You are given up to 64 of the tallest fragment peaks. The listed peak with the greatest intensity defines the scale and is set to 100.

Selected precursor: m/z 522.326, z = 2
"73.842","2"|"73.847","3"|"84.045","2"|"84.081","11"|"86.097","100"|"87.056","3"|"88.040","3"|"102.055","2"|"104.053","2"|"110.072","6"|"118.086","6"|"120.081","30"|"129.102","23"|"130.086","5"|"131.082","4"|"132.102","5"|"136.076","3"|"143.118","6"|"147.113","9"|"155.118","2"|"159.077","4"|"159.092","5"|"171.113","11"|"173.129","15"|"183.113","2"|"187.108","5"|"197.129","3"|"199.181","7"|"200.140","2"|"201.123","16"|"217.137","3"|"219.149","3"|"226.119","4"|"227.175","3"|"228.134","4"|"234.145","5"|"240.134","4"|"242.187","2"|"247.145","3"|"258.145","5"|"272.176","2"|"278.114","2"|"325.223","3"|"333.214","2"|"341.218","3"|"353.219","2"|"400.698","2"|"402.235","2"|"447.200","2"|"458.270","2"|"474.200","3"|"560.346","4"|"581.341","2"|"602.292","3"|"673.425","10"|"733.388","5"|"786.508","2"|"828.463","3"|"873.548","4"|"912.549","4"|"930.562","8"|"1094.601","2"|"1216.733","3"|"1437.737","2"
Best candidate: IGSIINLVSK
Confidence: firm, 99%
PTMs: none; Calculated monoisotopic mass: 1042.6386 Da; Matched intensity: 67%; Bonds covered: 8 of 9; Protein's organism: Nematostella vectensis; Measured neutral mass: 1042.637 Da; Termini: one end was not made by the enzyme
Peaks accounted for:
| m/z | ion |
|---|---|
| 147.11 | y1 |
| 234.15 | y2 |
| 333.21 | y3 |
| 560.35 | y5 |
| 673.43 | y6 |
| 786.51 | y7 |
| 873.55 | y8 |
| 930.56 | y9 |
| 171.11 | b2 |
| 258.15 | b3 |
| 129.10 | y1-H2O |
| 130.09 | y1-NH3 |
| 912.55 | y9-H2O |
| 240.13 | b3-H2O |
| 353.22 | b4-H2O |
| 143.12 | a2 |
| 173.13 | internal-SI-CO |
| 183.11 | internal-SI-H2O |
| 187.11 | internal-VS |
| 199.18 | internal-II-CO |
| 200.14 | internal-IN-CO |
| 201.12 | internal-SI |
| 227.18 | internal-II |
| 228.13 | internal-IN |
| 341.22 | internal-IIN |
| 84.08 | immonium K-NH3 |
| 86.10 | immonium L/I |
| 87.06 | immonium N |

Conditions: Derived from Nematostella vectensis. enzyme=trypsin. Tandem mass spectra were obtained on Q Exactive. Where isotope peaks gave a fragment's charge, it was converted to its singly charged m/z.